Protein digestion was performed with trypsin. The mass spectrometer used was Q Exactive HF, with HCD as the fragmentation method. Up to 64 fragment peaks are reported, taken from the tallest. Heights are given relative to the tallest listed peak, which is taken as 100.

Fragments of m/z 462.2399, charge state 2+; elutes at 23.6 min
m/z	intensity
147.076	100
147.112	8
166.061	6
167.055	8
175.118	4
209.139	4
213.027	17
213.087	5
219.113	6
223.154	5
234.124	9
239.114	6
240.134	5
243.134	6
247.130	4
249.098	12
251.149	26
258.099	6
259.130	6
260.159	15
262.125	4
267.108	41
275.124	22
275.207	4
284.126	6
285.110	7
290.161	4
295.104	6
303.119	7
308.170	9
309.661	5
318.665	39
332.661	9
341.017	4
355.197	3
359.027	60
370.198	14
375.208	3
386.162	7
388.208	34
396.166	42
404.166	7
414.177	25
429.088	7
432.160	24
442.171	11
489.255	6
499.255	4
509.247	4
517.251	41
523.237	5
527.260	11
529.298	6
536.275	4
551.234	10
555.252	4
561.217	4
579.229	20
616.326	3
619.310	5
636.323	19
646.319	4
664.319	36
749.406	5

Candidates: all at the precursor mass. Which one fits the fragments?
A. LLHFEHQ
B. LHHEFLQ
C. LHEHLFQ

The answer is B. The b and y ions that match come to 1 for A, 9 for B and 4 for C.

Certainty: 90%
Peak assignments: [(147.076, "y1+"), (260.159, "y2+"), (536.275, "y4+"), (251.149, "b2+"), (388.208, "b3+"), (517.251, "b4+"), (259.130, "b4++"), (664.319, "b5+"), (332.661, "b5++"), (243.134, "y2-NH3+"), (370.198, "b3-H2O+"), (223.154, "a2+"), (489.255, "a4+"), (636.323, "a5+"), (396.166, "internal HEF-H2O"), (404.166, "internal HHE"), (414.177, "internal HEF"), (527.260, "internal HEFL"), (551.234, "internal HHEF")]